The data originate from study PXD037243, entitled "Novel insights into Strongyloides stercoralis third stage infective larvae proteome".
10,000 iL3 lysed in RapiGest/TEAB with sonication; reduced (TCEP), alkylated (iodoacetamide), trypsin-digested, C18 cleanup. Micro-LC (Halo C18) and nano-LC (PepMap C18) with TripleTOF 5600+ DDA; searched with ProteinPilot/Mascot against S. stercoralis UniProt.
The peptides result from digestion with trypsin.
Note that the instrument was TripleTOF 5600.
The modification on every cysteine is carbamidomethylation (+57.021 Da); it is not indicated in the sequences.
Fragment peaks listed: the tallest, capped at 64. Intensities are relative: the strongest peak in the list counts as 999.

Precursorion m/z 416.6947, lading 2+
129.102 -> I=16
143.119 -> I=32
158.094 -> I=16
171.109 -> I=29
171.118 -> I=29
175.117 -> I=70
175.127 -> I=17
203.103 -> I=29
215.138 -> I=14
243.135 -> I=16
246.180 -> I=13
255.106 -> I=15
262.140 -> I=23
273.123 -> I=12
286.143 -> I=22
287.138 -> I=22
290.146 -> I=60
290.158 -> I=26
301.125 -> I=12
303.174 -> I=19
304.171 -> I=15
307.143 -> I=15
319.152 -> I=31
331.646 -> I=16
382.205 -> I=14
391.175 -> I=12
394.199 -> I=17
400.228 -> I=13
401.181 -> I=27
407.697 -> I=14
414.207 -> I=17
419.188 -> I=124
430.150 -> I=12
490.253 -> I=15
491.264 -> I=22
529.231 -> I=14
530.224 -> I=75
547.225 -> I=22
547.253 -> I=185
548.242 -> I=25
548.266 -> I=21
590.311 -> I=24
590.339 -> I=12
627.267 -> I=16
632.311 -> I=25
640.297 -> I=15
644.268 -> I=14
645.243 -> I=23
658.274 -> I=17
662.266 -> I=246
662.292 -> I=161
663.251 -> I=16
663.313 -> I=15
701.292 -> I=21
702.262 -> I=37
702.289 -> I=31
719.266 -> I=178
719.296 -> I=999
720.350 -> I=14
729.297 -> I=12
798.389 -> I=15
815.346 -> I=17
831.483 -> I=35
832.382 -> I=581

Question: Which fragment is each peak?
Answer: 175.12 -> y1 +R, 290.15 -> y2 +D, 419.19 -> y3 +E, 547.25 -> y4 +Q, 662.27 -> y5 +D, 331.65 -> y5 2+, 719.30 -> y6 +G, 286.14 -> b3 +LGD, 658.27 -> b6 +QED, 158.09 -> y1-NH3, 273.12 -> y2-NH3, 401.18 -> y3-H2O, 529.23 -> y4-H2O, 530.22 -> y4-NH3, 644.27 -> y5-H2O, 645.24 -> y5-NH3, 701.29 -> y6-H2O, 702.26 -> y6-NH3, 143.12 -> a2, 832.38 -> p

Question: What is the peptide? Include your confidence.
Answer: LGDQEDR
Conf.: 99%
Lower-ranked matches: none